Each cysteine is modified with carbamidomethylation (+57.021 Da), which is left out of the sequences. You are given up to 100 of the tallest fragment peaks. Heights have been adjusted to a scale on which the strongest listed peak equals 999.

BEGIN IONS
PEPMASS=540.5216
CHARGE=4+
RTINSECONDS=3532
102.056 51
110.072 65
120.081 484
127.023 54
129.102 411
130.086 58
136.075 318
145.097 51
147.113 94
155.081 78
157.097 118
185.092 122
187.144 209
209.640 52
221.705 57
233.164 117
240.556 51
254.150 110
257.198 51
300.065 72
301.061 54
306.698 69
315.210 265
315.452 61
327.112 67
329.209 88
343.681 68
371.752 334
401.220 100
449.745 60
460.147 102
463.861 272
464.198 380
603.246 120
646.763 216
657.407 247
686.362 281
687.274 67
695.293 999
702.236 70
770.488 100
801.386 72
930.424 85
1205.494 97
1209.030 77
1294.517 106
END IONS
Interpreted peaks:
147.113 → y1
686.362 → y5
343.681 → y5^2
801.386 → y6
930.424 → y7
1205.494 → y9
603.246 → y9^2
646.763 → y10^2
695.293 → y11^2
463.861 → y11^3
257.198 → b2
129.102 → b2^2
657.407 → b6
329.209 → b6^2
770.488 → b7
130.086 → y1-17
155.081 → int(PG)
157.097 → int(GV)
185.092 → int(PS)
254.150 → int(PGV)
401.220 → int(PGVF)
460.147 → int(PSCD)
102.056 → immonium E
120.081 → immonium F
136.075 → immonium Y
464.198 → y11^3 M+1
Suggested sequence: KKPGVFIPSCDEDGYYRK
Assignment confidence: 99%
Lower-ranked matches: -
Modifications: only the fixed ones
Molecular formula: C97H147N25O29S
Bond coverage: 9 of 17
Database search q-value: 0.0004
Precursor neutral mass: 2158.057 Da

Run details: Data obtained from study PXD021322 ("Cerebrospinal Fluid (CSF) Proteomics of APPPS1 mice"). Origin (species): Mus musculus. 5 µL CSF denatured in urea/thiourea, reduced with DTT, alkylated with IAA, digested with LysC and trypsin, desalted on C18 StageTips; label-free 270 min nanoLC on 50 cm PepMap C18, Q Exactive top-10 DDA, two technical replicates. Protein digestion was performed with trypsin. For these measurements the instrument was Q Exactive and fragmentation was done by HCD.